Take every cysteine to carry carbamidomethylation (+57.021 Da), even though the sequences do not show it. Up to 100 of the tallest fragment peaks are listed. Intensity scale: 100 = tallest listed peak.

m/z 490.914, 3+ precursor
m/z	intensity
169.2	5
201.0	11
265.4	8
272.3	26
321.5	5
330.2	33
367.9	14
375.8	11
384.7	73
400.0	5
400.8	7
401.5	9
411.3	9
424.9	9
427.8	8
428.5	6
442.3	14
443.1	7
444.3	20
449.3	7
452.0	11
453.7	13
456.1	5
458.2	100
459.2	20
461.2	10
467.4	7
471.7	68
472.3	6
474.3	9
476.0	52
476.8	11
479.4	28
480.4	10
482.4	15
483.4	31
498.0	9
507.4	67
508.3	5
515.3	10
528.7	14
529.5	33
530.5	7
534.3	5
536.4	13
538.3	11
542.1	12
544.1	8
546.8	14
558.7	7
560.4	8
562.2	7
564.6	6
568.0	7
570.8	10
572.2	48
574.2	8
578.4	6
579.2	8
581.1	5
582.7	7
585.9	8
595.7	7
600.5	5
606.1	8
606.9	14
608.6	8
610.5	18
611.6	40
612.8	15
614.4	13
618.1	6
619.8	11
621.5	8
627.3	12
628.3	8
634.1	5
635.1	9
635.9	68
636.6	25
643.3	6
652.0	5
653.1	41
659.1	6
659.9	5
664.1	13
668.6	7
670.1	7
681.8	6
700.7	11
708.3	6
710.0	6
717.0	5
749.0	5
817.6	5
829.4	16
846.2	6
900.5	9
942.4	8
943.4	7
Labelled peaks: 272.3: y(2), 458.2: y(4), 459.2: y(4) 13C, 471.7: b(9)(2+), 507.4: b(10)(2+), 515.3: b(5), 529.5: y(5), 530.5: y(5) 13C, 572.2: y(11)(2+), 600.5: b(12)(2+), 635.9: y(12)(2+), 643.3: b(6), 700.7: y(13)(2+), 829.4: b(8), 942.4: b(9)
Call: AEQADKGEIAGEPR, probability 0.99
Modifications: none
Calculated monoisotopic mass: 1469.7110 Da
Explained intensity: 33%
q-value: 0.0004

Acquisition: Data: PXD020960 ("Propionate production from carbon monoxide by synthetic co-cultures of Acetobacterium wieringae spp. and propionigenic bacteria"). The study's record names Acetobacterium wieringae and Anaerotignum neopropionicum DSM 3847. The study asks how a synthetic co-culture of the carboxydotrophic acetogen Acetobacterium wieringae strain JM and the propionigenic Anaerotignum neopropionicum converts carbon monoxide into propionate. Co-cultures grown on CO with acetate were sampled for proteomics at the acetogenic phase (day 4) and at later propionigenic phases (days 11 and 15); gel lanes were cut into slices and measured separately. The proteins had been digested by trypsin. Acquisition: CID on LTQ Orbitrap. MS2 resolution: low (0.5 m/z tolerance).